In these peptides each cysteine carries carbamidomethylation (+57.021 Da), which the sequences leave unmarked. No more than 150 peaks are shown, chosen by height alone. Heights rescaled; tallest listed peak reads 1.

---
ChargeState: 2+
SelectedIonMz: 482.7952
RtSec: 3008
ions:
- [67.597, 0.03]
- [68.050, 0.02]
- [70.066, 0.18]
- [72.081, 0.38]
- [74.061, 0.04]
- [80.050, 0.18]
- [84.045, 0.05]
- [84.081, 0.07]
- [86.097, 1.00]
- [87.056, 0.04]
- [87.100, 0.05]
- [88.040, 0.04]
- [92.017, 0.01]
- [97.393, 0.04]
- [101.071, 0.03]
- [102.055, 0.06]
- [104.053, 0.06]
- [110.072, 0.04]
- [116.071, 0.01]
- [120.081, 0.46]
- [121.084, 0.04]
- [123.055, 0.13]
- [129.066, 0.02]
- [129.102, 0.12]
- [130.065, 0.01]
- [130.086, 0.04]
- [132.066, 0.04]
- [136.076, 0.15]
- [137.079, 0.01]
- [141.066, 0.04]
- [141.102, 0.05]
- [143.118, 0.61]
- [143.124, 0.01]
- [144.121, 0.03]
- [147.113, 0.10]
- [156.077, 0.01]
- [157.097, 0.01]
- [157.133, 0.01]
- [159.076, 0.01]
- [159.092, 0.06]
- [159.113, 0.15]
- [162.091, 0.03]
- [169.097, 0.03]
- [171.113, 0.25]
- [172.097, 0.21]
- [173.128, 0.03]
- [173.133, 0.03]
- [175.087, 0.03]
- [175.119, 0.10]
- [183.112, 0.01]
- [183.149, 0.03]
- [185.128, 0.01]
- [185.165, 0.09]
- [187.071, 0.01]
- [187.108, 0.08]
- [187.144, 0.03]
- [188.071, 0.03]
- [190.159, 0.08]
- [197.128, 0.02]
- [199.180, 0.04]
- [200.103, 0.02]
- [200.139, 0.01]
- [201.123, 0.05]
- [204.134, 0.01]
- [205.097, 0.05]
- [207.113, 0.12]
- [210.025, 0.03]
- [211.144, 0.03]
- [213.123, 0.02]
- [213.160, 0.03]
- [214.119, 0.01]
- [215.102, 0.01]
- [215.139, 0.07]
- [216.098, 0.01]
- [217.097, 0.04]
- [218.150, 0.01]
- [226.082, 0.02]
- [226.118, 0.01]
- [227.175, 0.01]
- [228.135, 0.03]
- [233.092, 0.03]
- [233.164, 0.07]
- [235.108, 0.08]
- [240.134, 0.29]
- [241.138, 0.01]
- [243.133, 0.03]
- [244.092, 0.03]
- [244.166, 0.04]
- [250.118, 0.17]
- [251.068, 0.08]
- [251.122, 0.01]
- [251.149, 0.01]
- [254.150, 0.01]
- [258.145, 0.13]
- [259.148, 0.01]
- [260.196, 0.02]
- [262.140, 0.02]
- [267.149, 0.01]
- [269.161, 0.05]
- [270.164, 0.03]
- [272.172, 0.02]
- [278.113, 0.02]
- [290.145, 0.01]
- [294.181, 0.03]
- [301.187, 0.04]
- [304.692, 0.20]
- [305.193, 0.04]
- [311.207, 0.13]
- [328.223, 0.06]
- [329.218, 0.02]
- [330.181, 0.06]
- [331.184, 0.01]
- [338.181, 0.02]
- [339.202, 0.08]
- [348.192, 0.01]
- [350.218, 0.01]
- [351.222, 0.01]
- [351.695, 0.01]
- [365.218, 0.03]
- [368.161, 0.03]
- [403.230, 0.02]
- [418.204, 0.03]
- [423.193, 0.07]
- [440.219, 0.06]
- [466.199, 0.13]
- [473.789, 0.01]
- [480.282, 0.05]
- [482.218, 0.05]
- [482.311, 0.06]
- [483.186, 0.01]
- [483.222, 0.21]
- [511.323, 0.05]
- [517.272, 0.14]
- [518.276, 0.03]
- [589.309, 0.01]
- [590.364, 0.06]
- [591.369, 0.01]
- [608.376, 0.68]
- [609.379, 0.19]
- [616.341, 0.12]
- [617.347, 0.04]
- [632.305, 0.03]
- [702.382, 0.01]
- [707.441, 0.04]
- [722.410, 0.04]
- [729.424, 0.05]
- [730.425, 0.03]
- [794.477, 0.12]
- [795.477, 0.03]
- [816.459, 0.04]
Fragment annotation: {"70.066": "immonium P", "72.081": "immonium V", "84.081": "immonium K-NH3", "86.097": "immonium L/I", "87.100": "immonium L/I iso1", "129.102": "y1-H2O+", "130.086": "y1-NH3+", "143.118": "a2+", "144.121": "a2+ iso1", "147.113": "y1+", "159.113": "internal-SV-CO", "169.097": "internal-SV-H2O", "171.113": "b2+", "173.128": "internal-LS-CO", "183.112": "internal-LS-H2O", "183.149": "internal-PL-CO", "187.108": "internal-SV", "197.128": "internal-VP", "201.123": "internal-LS", "211.144": "internal-PL", "240.134": "b3-H2O+", "241.138": "b3-H2O+ iso1", "244.166": "y2+", "258.145": "b3+", "259.148": "b3+ iso1", "294.181": "internal-VPP", "301.187": "y3+", "304.692": "y6++", "305.193": "y6++ iso1", "339.202": "b4-H2O+", "365.218": "internal-PPLG", "473.789": "prec-H2O++", "511.323": "y5+", "608.376": "y6+", "609.379": "y6+ iso1", "707.441": "y7+", "794.477": "y8+", "795.477": "y8+ iso1"}
Likeliest peptide: GLSVPPLGPK (confidence 99%)
Modified residues: none | Precursor mass error: +0.5 ppm | Share of listed intensity explained: 49% | Cleavages seen: 7 of 9 | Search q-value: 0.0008 | From protein: Calponin (PLOB_00000052, A0ABN8MNR4) | Position in protein: 11-20 | Neutral mass: 963.576 Da | Order not fixed by the main ion series: G1-L2, P6-L7

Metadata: The sample was obtained from Porites lobata. The sample: material: coral fragment; extract: host S9 post-mitochondrial protein fraction, tryptic digest. Proteins were proteolysed with trypsin. Spectra were acquired by HCD fragmentation; the instrument was Q Exactive.